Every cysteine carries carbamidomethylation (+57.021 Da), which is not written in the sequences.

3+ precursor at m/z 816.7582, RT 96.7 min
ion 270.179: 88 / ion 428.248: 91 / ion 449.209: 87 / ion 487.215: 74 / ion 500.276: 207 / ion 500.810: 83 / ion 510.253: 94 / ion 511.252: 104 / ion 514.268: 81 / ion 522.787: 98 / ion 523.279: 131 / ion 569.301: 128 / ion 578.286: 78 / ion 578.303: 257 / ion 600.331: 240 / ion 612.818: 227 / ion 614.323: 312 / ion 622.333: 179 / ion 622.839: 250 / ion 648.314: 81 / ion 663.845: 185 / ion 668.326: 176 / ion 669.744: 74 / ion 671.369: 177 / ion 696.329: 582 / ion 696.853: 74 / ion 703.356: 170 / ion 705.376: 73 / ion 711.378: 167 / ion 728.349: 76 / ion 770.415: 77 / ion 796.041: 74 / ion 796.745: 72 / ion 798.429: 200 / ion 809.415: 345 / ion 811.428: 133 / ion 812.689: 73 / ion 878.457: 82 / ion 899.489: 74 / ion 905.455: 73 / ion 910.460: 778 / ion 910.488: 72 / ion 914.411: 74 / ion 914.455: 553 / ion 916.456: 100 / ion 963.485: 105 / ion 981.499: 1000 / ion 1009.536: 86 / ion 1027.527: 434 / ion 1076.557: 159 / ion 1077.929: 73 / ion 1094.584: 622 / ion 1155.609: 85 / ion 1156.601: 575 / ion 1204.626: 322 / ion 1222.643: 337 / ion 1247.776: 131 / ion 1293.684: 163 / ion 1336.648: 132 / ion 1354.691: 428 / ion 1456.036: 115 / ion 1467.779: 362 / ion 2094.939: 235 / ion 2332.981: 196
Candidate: AKLDATAQDLQAQLATLWESFK (very high, 99%)
PTMs: none
Formula: C110H174N28O35
Bond coverage: 13 of 21
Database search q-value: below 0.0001
Protein: Apolipoprotein A-IV (LOC116047179, A0A8C9X325)
Observed mass: 2447.253 Da
Residues the ladder does not order: A1-D4, A5-T6, Q8-D9, E19-K22
Fragment matches: b4 428.248, y4 510.253, b10^2 514.268, b11-H2O^2 569.301, b11^2 578.303, b6 600.331, b7 671.369, y5 696.329, y12^2 711.378, y6 809.415, b16-H2O^2 811.428, y7 910.460, b9 914.455, y16-NH3^2 916.456, y8-H2O 963.485, y8 981.499, b10-H2O 1009.536, b10 1027.527, y9-H2O 1076.557, y9 1094.584, b11 1155.609, y10-H2O 1204.626, y10 1222.643, y11 1293.684, b13 1354.691, b14 1467.779

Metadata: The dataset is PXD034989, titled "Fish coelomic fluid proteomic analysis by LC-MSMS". Protease: trypsin. Acquisition was done on timsTOF Pro.